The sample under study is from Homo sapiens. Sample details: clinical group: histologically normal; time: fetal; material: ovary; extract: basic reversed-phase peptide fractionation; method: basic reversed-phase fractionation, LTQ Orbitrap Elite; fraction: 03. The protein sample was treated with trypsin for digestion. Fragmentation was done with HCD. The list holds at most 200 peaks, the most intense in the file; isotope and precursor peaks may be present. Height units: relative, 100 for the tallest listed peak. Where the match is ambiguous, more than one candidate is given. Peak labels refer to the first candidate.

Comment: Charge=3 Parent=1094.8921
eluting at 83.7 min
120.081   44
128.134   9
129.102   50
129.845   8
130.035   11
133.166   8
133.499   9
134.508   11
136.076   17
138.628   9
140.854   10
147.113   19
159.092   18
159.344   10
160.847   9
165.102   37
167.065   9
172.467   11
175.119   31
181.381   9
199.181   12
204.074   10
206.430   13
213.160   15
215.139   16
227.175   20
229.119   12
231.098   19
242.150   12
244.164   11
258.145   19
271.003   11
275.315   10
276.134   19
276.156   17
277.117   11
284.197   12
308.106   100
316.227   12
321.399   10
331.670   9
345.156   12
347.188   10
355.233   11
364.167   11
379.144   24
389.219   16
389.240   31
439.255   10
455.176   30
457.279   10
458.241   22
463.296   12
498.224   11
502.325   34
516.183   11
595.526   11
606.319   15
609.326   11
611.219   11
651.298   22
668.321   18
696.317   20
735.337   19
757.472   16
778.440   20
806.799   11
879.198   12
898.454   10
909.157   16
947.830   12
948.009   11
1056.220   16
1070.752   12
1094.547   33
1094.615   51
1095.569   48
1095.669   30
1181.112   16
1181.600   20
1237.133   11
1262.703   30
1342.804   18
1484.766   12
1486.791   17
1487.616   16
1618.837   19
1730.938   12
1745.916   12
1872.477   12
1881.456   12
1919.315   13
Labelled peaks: y1 147.11 | y2 276.16 | y3 389.24 | y4 502.33 | y6 778.44 | y11 1262.70 | y13 1486.79 | y22++ 1237.13 | b2 308.11 | b3 455.18 | b6 696.32 | y1-H2O 129.10 | y2-H2O 258.15 | a6 668.32 | int(AGL) 242.15 | int(FAG) 276.13 | int(GLL) 284.20 | int(AGLL) 355.23 | int(C[Carbamidomethyl]FA) 379.14 | int(FAGL) 389.22 | F immonium 120.08
Peptide call: FC[Carbamidomethyl]FAGLLIGQTEVDIMSHATQAIFEILEK via the M+1 peak
Match probability: 90%
Modifications: carbamidomethylation on C2
Formula: C149H233N35O44S2
Explained intensity: 35%
Bonds covered: 11 of 28
Protein: Bifunctional phosphoribosylaminoimidazole carboxylase/phosphoribosylaminoimidazole succinocarboxamide synthetase (PAICS, P22234)
Protein positions: 150-178
Stretches of unproven order: F1-C2, A4-L6, I8-M16, S17-H18, A19-I23, F24-E25